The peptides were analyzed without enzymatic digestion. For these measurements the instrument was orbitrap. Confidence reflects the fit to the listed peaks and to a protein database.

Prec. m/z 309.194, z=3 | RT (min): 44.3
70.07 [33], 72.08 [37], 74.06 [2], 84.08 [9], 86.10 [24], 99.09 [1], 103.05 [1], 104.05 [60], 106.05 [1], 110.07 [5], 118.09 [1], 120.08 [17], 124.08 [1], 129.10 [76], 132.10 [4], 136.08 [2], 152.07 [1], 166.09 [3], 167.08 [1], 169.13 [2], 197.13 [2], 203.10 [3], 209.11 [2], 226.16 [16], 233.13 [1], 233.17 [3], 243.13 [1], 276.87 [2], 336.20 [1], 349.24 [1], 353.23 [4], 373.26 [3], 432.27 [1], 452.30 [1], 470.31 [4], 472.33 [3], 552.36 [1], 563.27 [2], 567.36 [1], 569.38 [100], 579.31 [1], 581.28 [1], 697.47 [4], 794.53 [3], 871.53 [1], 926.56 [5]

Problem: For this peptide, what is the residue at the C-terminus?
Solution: Valine [V].

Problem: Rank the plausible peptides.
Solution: MPKPVRVV
Match confidence: 99%

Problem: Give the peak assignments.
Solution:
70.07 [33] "imm(P)", 72.08 [37] "imm(V)", 74.06 [2] "unassigned", 84.08 [9] "imm(K-17)", 86.10 [24] "unassigned", 99.09 [1] "unassigned", 103.05 [1] "unassigned", 104.05 [60] "imm(M)", 106.05 [1] "unassigned", 110.07 [5] "unassigned", 118.09 [1] "y1", 120.08 [17] "unassigned", 124.08 [1] "unassigned", 129.10 [76] "unassigned", 132.10 [4] "unassigned", 136.08 [2] "unassigned", 152.07 [1] "unassigned", 166.09 [3] "unassigned", 167.08 [1] "unassigned", 169.13 [2] "int PV-28", 197.13 [2] "int PV", 203.10 [3] "unassigned", 209.11 [2] "unassigned", 226.16 [16] "int PK", 233.13 [1] "unassigned", 233.17 [3] "unassigned", 243.13 [1] "unassigned", 276.87 [2] "unassigned", 336.20 [1] "unassigned", 349.24 [1] "y6^2", 353.23 [4] "int PVR", 373.26 [3] "y3", 432.27 [1] "unassigned", 452.30 [1] "int PVRV", 470.31 [4] "unassigned", 472.33 [3] "y4", 552.36 [1] "y5-17", 563.27 [2] "unassigned", 567.36 [1] "unassigned", 569.38 [100] "y5", 579.31 [1] "unassigned", 581.28 [1] "unassigned", 697.47 [4] "y6", 794.53 [3] "y7", 871.53 [1] "unassigned", 926.56 [5] "unassigned"

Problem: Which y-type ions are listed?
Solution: y1, y3, y4, y5, y6 and y7.

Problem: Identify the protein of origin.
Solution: Actin-related protein 10 (ACTR10, Q9NZ32), residues 48 to 55.

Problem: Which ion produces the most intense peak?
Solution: The signal at m/z 569.38 is annotated y5: the last 5 residues (PVRVV), charge 1+.